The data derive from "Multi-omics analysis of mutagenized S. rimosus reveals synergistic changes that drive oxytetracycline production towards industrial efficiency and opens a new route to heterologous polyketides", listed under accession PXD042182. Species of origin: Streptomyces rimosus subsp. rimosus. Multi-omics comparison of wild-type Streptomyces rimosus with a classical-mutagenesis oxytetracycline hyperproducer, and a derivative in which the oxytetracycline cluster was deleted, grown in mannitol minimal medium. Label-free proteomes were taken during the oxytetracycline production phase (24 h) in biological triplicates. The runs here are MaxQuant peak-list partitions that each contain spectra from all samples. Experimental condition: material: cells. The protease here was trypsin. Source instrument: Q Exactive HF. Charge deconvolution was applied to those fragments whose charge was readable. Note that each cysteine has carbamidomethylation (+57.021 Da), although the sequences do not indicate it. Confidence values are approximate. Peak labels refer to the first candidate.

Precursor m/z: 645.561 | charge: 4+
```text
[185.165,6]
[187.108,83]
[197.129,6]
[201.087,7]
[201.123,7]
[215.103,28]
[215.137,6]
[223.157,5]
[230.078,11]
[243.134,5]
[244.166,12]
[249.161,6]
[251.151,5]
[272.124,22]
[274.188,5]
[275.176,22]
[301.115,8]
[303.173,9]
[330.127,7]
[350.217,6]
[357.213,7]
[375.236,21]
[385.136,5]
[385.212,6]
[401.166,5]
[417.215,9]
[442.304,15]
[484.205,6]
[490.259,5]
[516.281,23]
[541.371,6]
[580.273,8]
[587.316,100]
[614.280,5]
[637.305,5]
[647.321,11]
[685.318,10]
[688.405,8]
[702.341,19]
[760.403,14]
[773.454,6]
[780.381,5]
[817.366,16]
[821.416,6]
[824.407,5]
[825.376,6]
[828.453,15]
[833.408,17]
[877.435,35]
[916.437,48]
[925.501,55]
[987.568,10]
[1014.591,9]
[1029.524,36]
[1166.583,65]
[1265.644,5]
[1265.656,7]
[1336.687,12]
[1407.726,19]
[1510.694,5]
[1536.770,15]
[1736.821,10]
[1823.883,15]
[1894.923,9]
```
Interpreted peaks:
187.108,a2
201.087,int. AE
201.123,int. LS
215.103,b2
223.157,int. HI-28
230.078,int. DGG
251.151,int. HI
272.124,b3
301.115,int. DGGA
330.127,int. AEE
350.217,int. VHI
357.213,a4
375.236,y3
385.212,b4
401.166,int. AEEA
490.259,y4
587.316,y5
614.280,b7
685.318,b8
702.341,y6
817.366,y7
824.407,y15-18^2
825.376,b10-18
833.408,y15^2
916.437,y8
1029.524,y9
1166.583,y10
1265.644,y11
1336.687,y12
1407.726,y13
1536.770,y14
1823.883,y17
1894.923,y18
Candidate peptides:
1. DVGIDGGAASAEEAAVHIVDDPDLSR 0.99
Mods: none
Elemental formula: C107H171N31O43
Cleavages seen: 19 of 25
Neutral mass: 2578.215 Da
Stretches of unproven order: D1-V2, D5-G7, S10-A11, L24-R26